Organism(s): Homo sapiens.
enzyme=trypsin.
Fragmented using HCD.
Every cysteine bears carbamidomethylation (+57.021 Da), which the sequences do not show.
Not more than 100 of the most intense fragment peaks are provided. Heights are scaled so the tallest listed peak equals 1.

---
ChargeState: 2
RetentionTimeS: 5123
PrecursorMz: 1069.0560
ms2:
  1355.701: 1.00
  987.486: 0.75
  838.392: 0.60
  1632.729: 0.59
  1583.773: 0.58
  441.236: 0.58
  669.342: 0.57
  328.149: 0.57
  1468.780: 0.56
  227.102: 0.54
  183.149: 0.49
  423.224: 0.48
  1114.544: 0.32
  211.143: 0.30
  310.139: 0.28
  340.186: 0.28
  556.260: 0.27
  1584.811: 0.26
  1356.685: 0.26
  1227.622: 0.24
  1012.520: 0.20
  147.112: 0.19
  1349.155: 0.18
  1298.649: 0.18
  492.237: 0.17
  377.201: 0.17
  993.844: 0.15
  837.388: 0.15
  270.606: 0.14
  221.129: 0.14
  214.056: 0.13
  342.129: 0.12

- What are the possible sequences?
  LPETIDLGALYLSMKDTEK
Assignment confidence: 0.99

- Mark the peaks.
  {"147.112": "y1+", "183.149": "a2+", "211.143": "b2+", "227.102": "PE internal", "310.139": "PET-H2O internal", "328.149": "PET internal", "340.186": "b3+", "377.201": "y3+", "423.224": "b4-H2O+", "441.236": "b4+", "492.237": "y4+", "556.260": "PETID internal", "669.342": "b6+", "838.392": "y7+", "987.486": "b18-NH3++", "1012.520": "y18++", "1114.544": "y9+", "1227.622": "y10+", "1298.649": "y11+", "1355.701": "y12+", "1468.780": "y13+", "1583.773": "y14+"}

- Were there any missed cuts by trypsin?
  The peptide has 1, after K15.

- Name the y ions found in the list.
  y1, y3, y4, y7, y9, y10, y11, y12, y13, y14 and y18.

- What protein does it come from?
  Pleckstrin (PLEK, P08567), residues 120 to 138.

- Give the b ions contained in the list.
  b2, b3, b4 and b6.